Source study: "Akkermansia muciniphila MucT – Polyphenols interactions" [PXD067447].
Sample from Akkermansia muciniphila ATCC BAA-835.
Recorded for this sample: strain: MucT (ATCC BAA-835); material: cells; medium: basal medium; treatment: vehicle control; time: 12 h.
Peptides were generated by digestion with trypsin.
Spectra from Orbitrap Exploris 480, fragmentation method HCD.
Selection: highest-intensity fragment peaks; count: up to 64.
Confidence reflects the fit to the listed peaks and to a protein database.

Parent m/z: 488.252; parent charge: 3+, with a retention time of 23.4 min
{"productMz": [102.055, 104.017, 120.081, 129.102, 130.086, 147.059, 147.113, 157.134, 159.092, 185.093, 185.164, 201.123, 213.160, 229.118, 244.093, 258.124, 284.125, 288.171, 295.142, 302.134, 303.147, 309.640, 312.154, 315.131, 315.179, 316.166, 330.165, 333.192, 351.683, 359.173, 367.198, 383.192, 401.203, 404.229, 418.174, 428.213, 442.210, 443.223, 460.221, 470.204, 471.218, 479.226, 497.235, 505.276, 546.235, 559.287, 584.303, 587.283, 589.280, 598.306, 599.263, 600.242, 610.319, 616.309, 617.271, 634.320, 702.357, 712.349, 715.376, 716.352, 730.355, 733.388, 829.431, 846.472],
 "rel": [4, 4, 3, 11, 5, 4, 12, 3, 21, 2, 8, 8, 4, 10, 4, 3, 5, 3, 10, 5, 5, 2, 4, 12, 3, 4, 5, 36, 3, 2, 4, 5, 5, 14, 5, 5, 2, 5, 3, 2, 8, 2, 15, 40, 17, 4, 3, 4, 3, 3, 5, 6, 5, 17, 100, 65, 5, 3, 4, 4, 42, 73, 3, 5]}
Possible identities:
#1 C[Propionamide]KDAGAIVETAWK - 70%
#2 anything else - 30%
Fragment assignments: immonium E (102.055), y1-H2O (129.102), y1-NH3 (130.086), a1 (147.059), y1 (147.113), immonium W (159.092), internal-IV-CO (185.164), internal-VE-CO (201.123), internal-IV (213.160), internal-VE (229.118), internal-DAG (244.093), internal-AW (258.124), internal-ETA-H2O (284.125), internal-ETA (302.134), b2 (303.147), internal-VET-H2O (312.154), internal-DAGA (315.131), y2-H2O (315.179), y2-NH3 (316.166), internal-VET (330.165), y2 (333.192), internal-TAW (359.173), y6++ (367.198), internal-VETA (401.203), y3 (404.229), b3 (418.174), y4 (505.276), b5 (546.235), a6 (589.280), b6-H2O (599.263), b6-NH3 (600.242), y5-H2O (616.309), b6 (617.271), y5 (634.320), a7 (702.357), b7-H2O (712.349), y6-H2O (715.376), b7 (730.355), y6 (733.388), b8 (829.431), y7 (846.472)